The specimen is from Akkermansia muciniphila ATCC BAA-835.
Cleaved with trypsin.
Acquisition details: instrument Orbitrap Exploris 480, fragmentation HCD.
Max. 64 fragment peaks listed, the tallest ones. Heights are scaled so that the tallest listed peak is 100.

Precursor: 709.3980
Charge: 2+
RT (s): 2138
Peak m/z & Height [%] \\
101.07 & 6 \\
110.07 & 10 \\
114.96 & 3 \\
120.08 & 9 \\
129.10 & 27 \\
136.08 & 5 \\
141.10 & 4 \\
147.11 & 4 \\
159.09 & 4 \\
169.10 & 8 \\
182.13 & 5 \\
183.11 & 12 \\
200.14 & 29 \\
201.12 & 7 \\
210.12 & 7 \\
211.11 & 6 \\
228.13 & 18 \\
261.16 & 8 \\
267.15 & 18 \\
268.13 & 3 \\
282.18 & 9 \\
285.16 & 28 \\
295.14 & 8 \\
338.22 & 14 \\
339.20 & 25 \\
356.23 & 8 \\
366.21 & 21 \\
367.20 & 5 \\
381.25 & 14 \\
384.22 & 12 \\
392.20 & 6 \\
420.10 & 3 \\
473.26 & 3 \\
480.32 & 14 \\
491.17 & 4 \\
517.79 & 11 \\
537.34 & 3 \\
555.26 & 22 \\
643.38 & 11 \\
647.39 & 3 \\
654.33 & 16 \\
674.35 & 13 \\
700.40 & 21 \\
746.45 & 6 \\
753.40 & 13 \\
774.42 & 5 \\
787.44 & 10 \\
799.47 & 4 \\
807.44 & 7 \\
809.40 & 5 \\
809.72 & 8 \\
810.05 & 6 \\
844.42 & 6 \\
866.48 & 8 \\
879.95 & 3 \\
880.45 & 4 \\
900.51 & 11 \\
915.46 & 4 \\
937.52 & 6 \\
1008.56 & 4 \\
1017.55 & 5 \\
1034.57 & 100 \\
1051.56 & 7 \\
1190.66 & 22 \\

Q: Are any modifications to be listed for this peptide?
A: None.

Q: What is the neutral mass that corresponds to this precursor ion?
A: 1416.781 Da, i.e. (m/z − 1.00728) × 2.

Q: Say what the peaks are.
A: y1 +K = 147.11, y2 +N = 261.16, y3 +M = 392.20, y4 +Y = 555.26, y5 +V = 654.33, y6 +V = 753.40, y7 +I = 866.48, y8 +A = 937.52, y9 +P = 1034.57, y9++ = 517.79, y11 +GV = 1190.66, b2 +QV = 228.13, b3 +G = 285.16, b4 +V = 384.22, y1-H2O = 129.10, y9-NH3 = 1017.55, b2-H2O = 210.12, b2-NH3 = 211.11, b3-H2O = 267.15, b3-NH3 = 268.13, b4-H2O = 366.21, b7-H2O = 647.39, b8-H2O = 746.45, a1 = 101.07, a2 = 200.14, a4 = 356.23, parent-H2O++ = 700.40, int(PA-CO) = 141.10, int(PA) = 169.10, int(PAI) = 282.18, int(VPAI) = 381.25, int(PAIVV) = 480.32, int(PAIVVY) = 643.38, immonium Y = 136.08

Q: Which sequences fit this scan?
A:
1. QVGVPAIVVYMNK - 0.99

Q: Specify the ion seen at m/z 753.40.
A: The ion y6 gives the peak at m/z 753.40; it corresponds to the last 6 residues (VVYMNK), charge 1+.

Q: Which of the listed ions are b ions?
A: b2, b3 and b4.

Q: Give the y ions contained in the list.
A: y1, y2, y3, y4, y5, y6, y7, y8, y9 and y11.

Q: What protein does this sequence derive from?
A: Elongation factor Tu (tuf, B2UQY9), residues 125 to 137.